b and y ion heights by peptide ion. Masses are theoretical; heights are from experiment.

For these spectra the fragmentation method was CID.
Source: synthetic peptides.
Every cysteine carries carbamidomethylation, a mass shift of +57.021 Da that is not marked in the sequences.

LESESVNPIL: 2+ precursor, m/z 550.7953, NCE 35
243.134	5	b2
245.186	12	y2
342.239	32	y3
456.282	100	y4
459.209	8	b4
642.382	8	y6
645.309	91	b6
759.352	39	b7
856.405	12	b8
858.457	3	y8
969.489	18	b9

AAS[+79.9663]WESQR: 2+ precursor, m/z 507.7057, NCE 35
175.119	15	y1
260.130	3	y4²⁺
303.178	17	y2
310.080	20	b3
353.169	8	y5²⁺
390.210	100	y3
436.669	23	y6²⁺
472.187	28	y7²⁺
496.159	6	b4
519.252	77	y4
625.202	21	b5
705.331	51	y5
712.234	3	b6
840.292	6	b7
872.330	50	y6

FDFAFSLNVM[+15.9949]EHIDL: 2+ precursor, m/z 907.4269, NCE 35
360.213	3	y3
410.171	11	b3
481.208	13	b4
497.272	7	y4
550.276	9	y9²⁺
593.792	4	y10²⁺
626.314	7	y5
628.277	11	b5
667.326	9	y11²⁺
702.845	9	y12²⁺
715.309	13	b6
727.824	9	b12²⁺
773.350	31	y6
776.379	79	y13²⁺
784.366	16	b13²⁺
828.393	26	b7
833.893	13	y14²⁺
841.880	100	b14²⁺
872.418	29	y7
942.436	7	b8
986.461	64	y8
1041.504	11	b9
1099.545	30	y9
1186.577	46	y10
1188.539	7	b10
1317.582	4	b11
1333.646	31	y11
1404.683	11	y12
1551.751	3	y13

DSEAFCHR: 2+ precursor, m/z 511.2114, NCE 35
175.119	14	y1
203.066	9	b2
310.142	5	y4²⁺
312.178	18	y2
332.109	15	b3
345.661	30	y5²⁺
403.146	17	b4
410.182	29	y6²⁺
453.698	90	y7²⁺
472.209	66	y3
550.214	6	b5
619.277	100	y4
690.314	83	y5
710.245	3	b6
819.357	17	y6
847.304	8	b7

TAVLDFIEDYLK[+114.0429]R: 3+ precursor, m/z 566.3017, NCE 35
173.092	3	b2
272.160	4	b3
347.206	2	y4²⁺
385.245	3	b4
404.719	1	y5²⁺
417.257	5	y2
469.241	2	y6²⁺
500.271	3	b5
525.783	1	y7²⁺
530.341	6	y3
599.317	3	y8²⁺
647.340	3	b6
656.830	14	y9²⁺
693.404	2	y4
713.372	23	y10²⁺
760.424	2	b7
762.906	100	y11²⁺
798.425	5	y12²⁺
808.431	3	y5
889.467	1	b8
937.474	2	y6

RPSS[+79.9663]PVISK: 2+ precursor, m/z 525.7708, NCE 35
234.145	15	y2
254.161	100	b2
272.179	3	y5²⁺
341.193	4	b3
347.229	11	y3
352.660	2	b6²⁺
409.202	3	b7²⁺
446.297	4	y4
447.720	4	y8²⁺
452.718	1	b8²⁺
508.192	21	b4
543.350	7	y5
605.244	2	b5
704.313	9	b6
710.348	1	y6
797.380	72	y7
817.397	21	b7
894.433	1	y8
904.429	4	b8

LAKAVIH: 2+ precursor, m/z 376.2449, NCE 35
156.077	67	y1
185.128	20	b2
269.161	15	y2
284.184	100	y5²⁺
298.710	3	b6²⁺
313.223	6	b3
319.703	42	y6²⁺
368.229	13	y3
384.261	8	b4
439.266	57	y4
483.329	13	b5
567.361	66	y5
596.413	57	b6
638.398	18	y6

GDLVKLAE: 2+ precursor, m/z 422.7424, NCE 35
148.060	23	y1
173.056	12	b2
219.098	60	y2
286.140	40	b3
332.182	8	y3
336.718	54	y6²⁺
385.208	33	b4
394.232	6	y7²⁺
460.277	100	y4
513.303	6	b5
559.345	88	y5
626.387	8	b6
672.429	31	y6
697.424	38	b7

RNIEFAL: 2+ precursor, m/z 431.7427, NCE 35
132.102	15	y1
203.139	10	y2
330.677	3	b5²⁺
350.207	8	y3
366.195	59	b6²⁺
384.235	2	b3
479.250	2	y4
513.278	12	b4
660.346	30	b5
731.383	100	b6

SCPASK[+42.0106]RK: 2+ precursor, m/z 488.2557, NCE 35
147.113	1	y1
248.070	19	b2
303.214	3	y2
316.198	1	y5²⁺
345.123	3	b3
364.724	100	y6²⁺
415.203	2	b7²⁺
416.160	3	b4
444.740	8	y7²⁺
473.319	12	y3
503.192	2	b5
560.352	9	y4
631.389	7	y5
673.297	2	b6
728.441	94	y6
829.398	3	b7

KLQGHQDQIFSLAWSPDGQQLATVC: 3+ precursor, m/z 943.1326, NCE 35
278.117	1	y2
379.165	3	y3
450.202	2	y4
468.238	1	b8²⁺
524.780	5	b9²⁺
598.315	6	b10²⁺
641.831	3	b11²⁺
691.344	1	y6
692.384	1	b6
698.373	19	b12²⁺
733.891	36	b13²⁺
807.411	3	b7
819.403	1	y7
826.931	100	b14²⁺
870.447	49	b15²⁺
876.424	2	y8
918.973	2	b16²⁺
976.487	4	b17²⁺
1048.553	2	b9
1088.504	18	y10
1133.056	9	b20²⁺
1175.536	38	y11
1189.598	15	b21²⁺
1225.117	29	b22²⁺
1275.640	24	b23²⁺
1325.175	45	b24²⁺
1361.615	8	y12
1432.653	6	y13
1632.769	2	y15

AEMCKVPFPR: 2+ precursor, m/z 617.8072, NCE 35
175.119	1	y1
201.087	4	b2
272.172	8	y2
332.127	4	b3
419.240	4	y3
452.247	11	y7²⁺
492.158	8	b4
516.293	100	y4
517.767	67	y8²⁺
530.751	1	b9²⁺
582.289	6	y9²⁺
620.253	3	b5
719.321	48	b6
743.456	21	y6
816.374	1	b7
903.487	13	y7
963.443	6	b8
1034.527	8	y8
1060.495	2	b9

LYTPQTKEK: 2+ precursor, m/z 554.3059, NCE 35
277.155	36	b2
365.708	9	y6²⁺
378.202	36	b3
416.232	55	y7²⁺
416.732	14	b7²⁺
481.253	5	b8²⁺
497.764	23	y8²⁺
505.298	9	y4
730.409	100	y6
831.457	95	y7
832.456	41	b7
961.499	5	b8